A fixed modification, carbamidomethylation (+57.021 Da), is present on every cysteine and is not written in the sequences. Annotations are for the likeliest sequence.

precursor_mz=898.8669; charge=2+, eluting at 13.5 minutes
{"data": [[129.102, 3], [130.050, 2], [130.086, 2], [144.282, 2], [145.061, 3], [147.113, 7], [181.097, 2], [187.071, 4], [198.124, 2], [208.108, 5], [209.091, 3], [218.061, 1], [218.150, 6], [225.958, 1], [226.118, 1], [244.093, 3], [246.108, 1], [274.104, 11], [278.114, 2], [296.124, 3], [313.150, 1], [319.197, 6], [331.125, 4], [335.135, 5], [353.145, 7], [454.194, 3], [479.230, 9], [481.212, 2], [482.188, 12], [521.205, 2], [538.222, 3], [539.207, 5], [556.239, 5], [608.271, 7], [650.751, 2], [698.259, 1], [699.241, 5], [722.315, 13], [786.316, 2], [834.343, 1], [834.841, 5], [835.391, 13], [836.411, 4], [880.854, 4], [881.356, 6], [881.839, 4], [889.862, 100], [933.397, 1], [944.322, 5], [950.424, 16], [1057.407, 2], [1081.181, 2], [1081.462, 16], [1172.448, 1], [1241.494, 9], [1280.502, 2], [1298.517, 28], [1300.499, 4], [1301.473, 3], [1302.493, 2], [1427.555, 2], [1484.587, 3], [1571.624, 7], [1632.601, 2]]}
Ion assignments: y_1+ +K = 147.113, y_2+ +A = 218.150, y_3+ +T = 319.197, y_4+ +C = 479.230, y_5+ +E = 608.271, y_6+ +N = 722.315, y_7+ +L = 835.391, y_8+ +D = 950.424, y_9+ +M = 1081.462, y_10+ +C = 1241.494, y_11+ +G = 1298.517, y_12+ +E = 1427.555, y_13+ +G = 1484.587, y_14+ +S = 1571.624, y_14++ = 786.316, y_15++ +P = 834.841, b_2+ +QP = 226.118, b_3+ +S = 313.150, b_6+ +GEG = 556.239, y_1-H2O+ = 129.102, y_1-NH3+ = 130.086, y_8-NH3+ = 933.397, y_11-H2O+ = 1280.502, b_2-H2O+ = 208.108, b_2-NH3+ = 209.091, b_3-NH3+ = 296.124, b_4-NH3+ = 353.145, b_5-H2O+ = 481.212, b_5-NH3+ = 482.188, b_6-H2O+ = 538.222, b_6-NH3+ = 539.207, b_7-H2O+ = 698.259, b_7-NH3+ = 699.241, b_9-H2O+ = 944.322, b_10-H2O+ = 1057.407, b_11-NH3+ = 1172.448, b_12-H2O+ = 1300.499, b_12-NH3+ = 1301.473, b_15-H2O+ = 1632.601, a_2+ = 198.124, precursor-H2O++ = 889.862, SG internal = 145.061, GE internal = 187.071, GC internal = 218.061, NE internal = 244.093, SGE internal = 274.104, SGEG internal = 331.125
Possible peptides:
#1 QPSGEGCMDLNECTAK | very high, 99%
Modifications: only the fixed ones
Theoretical neutral mass: 1795.7175 Da
Mass error: +1.0 ppm
Backbone bonds with an ion: 15 of 15
Residues the ladder does not order: none

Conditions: Biological source: Scophthalmus maximus. Proteins were proteolysed with trypsin. Instrument = Q Exactive HF; fragmentation = HCD.